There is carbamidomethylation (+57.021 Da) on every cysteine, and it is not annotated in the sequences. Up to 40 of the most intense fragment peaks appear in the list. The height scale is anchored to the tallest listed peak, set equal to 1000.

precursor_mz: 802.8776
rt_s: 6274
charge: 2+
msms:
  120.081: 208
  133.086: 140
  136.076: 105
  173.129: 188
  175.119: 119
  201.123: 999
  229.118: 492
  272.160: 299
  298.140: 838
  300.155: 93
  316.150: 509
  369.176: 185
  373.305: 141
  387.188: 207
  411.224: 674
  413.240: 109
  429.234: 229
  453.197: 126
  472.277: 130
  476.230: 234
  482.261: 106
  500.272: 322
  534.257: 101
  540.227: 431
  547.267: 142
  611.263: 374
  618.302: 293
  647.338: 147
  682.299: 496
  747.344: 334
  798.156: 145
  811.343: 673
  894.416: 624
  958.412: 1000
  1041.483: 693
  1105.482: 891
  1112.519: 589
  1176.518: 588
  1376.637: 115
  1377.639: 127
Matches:
  DISLAFFEAASMM(ox)R (moderate)
  DISLAFFEAASM(ox)MR (very weak)
Taxon: Homo sapiens | Observed mass: 1603.741 Da
Interpreted peaks (first sequence):
ion	m/z
y1	175.119
y3	453.197
y4	540.227
y5	611.263
y6	682.299
y7	811.343
y8	958.412
y9	1105.482
y10	1176.518
y12	1376.637
b2	229.118
b3	316.150
b4	429.234
b5	500.272
b6	647.338
y4-CH4SO	476.230
y5-CH4SO	547.267
y6-CH4SO	618.302
y7-CH4SO	747.344
y8-CH4SO	894.416
y9-CH4SO	1041.483
y10-CH4SO	1112.519
b3-H2O	298.140
b4-H2O	411.224
b5-H2O	482.261
a2	201.123
a5	472.277
internal-SLA	272.160
imm F	120.081
y12 M+1	1377.639

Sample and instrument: Source organism: Homo sapiens. Sample conditions: strain: A549; material: cells; treatment: TNF-alpha; extract: FLAG-TNF receptor complex pull-down, in-gel digestion; method: SILAC labelling; fraction: 2. Enzyme used for proteolysis: trypsin. Ion dissociation was performed by HCD.